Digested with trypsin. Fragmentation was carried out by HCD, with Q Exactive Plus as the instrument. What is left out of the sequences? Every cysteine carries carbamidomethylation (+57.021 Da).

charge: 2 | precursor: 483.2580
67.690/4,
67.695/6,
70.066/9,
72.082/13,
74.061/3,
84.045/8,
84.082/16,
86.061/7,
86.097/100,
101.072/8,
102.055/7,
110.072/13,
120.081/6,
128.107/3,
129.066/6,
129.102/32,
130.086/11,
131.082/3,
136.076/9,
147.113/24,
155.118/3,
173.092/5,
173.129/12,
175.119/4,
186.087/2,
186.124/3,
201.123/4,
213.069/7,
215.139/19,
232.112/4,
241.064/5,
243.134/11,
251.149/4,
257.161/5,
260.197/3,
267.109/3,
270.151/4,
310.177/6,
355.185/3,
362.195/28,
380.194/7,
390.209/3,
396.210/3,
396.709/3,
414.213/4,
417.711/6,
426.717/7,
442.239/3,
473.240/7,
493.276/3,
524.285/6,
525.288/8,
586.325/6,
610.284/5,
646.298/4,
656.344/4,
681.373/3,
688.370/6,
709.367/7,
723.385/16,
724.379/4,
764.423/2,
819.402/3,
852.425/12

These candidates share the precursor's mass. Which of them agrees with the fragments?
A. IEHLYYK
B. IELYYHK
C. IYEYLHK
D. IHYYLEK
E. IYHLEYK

Candidate A: IEHLYYK. b and y ions matched: 13 for A, 7 for B, 4 for C, 6 for D and 7 for E.

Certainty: almost certain, 99%
Peak assignments:
imm. L/I: 86.097
y1-18: 129.102
y5(2+): 362.195
y1: 147.113
a2: 215.139
imm. K-17: 84.082
y5: 723.385
imm. H: 110.072
y6: 852.425
y1-17: 130.086
b2: 243.134
imm. Y: 136.076
imm. E-18: 84.045
imm. E: 102.055
b3: 380.194
y3: 473.240
y6(2+): 426.717
y2: 310.177
y4: 586.325
y6-18(2+): 417.711
b5: 656.344
int HL: 251.149
int HLY: 414.213
b4: 493.276
b6: 819.402
int EH: 267.109